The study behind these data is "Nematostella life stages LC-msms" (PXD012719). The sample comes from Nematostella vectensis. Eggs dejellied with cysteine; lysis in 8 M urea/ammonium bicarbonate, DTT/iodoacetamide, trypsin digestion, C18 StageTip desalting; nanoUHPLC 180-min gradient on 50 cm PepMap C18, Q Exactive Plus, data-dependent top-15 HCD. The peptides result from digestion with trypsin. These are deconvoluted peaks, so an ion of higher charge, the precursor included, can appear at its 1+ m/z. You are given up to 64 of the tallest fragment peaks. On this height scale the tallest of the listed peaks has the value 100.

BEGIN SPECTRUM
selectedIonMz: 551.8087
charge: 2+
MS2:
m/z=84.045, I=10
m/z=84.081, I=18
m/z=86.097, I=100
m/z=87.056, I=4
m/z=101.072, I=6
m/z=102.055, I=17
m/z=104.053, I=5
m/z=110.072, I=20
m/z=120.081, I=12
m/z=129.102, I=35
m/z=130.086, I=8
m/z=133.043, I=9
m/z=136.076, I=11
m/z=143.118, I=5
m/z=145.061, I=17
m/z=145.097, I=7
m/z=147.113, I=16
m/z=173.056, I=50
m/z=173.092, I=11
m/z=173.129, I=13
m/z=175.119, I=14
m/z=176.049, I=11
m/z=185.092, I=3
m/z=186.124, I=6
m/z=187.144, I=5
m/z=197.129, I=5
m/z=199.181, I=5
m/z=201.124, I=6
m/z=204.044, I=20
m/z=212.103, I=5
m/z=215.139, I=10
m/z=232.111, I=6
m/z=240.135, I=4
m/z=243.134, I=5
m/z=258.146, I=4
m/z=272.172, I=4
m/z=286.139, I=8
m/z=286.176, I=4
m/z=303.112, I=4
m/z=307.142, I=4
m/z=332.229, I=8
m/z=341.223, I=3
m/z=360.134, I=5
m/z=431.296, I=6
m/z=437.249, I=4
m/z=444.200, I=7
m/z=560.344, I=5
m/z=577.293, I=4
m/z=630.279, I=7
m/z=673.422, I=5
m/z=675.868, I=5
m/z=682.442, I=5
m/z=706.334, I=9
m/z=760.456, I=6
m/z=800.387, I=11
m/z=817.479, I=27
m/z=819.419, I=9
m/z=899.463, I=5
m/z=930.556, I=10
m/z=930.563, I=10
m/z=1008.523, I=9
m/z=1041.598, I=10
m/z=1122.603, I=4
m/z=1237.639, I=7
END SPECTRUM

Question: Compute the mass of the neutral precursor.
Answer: The expression (m/z − 1.00728) × 2 evaluates to 1101.603 Da.

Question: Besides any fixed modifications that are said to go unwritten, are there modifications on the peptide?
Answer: Yes, the peptide bears carbamylation on the N-terminus.

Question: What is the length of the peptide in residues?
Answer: 10 residues.

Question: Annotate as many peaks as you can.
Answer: 147.113 y1 +K; 332.229 y3 +GK; 431.296 y4 +V; 560.344 y5 +E; 673.422 y6 +L; 760.456 y7 +S; 817.479 y8 +G; 930.563 y9 +L; 173.056 b1 +(carb)-E; 286.139 b2 +L; 129.102 y1-H2O; 130.086 y1-NH3; 145.061 a1; 258.146 a2; 84.045 E-H2O immonium; 84.081 K-NH3 immonium; 86.097 L/I immonium; 102.055 E immonium

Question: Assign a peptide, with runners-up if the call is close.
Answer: (carb)-ELGSLEVGKK, probability 90%